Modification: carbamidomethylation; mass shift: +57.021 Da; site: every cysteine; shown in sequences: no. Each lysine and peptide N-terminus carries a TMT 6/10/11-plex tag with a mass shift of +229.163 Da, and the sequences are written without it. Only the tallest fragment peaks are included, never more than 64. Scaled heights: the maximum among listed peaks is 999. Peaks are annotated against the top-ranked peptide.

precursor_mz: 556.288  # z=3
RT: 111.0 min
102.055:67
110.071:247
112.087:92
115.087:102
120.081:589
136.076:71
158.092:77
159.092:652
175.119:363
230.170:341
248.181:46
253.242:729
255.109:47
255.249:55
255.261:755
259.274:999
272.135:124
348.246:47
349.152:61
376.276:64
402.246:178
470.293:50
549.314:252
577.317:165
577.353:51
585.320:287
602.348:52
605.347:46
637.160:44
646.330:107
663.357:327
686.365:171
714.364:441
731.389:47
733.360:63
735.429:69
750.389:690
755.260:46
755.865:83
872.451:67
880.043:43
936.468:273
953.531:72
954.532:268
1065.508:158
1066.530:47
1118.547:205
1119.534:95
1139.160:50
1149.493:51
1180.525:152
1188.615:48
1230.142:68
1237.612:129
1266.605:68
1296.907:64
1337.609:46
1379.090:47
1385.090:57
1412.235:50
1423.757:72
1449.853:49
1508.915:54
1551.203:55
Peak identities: y1 +R 175.119 | y3 +LN 402.246 | y4 +F 549.314 | y5 +N 663.357 | y6 +S 750.389 | y7 +W 936.468 | y8 +E 1065.508 | b3 +TRD 602.348 | b4 +E 731.389 | b7 +WSN 1118.547 | y1-NH3 158.092 | y2-NH3 272.135 | y5-NH3 646.330 | y6-NH3 733.360 | b2-NH3 470.293 | b3-NH3 585.320 | b4-NH3 714.364 | internal SNF 349.152 | imm(E) 102.055 | imm(R-NH3) 112.087 | imm(F) 120.081 | imm(W) 159.092 | whole tag 230.170
Leading candidate: TRDEWSNFLNR
How sure: high, 99%
Competing matches: n/a
Monoisotopic mass: 1665.8426 Da; Bonds covered: 7 of 10; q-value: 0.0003; Residues whose order the peaks leave open: T1-D3, L9-N10

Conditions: Organism of origin: Mytilus galloprovincialis. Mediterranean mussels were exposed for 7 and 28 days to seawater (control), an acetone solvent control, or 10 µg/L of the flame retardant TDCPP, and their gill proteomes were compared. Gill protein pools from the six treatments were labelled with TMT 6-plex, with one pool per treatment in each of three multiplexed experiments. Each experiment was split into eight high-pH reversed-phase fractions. The sample: run type: fraction series; material: gills; mixed conditions: control, solvent control (acetone) and TDCPP 10 µg/L at 7 and 28 days; extract: high pH reversed-phase peptide fraction; fraction: fraction 6. The proteins underwent trypsin digestion. MS instrument: LTQ Orbitrap Elite.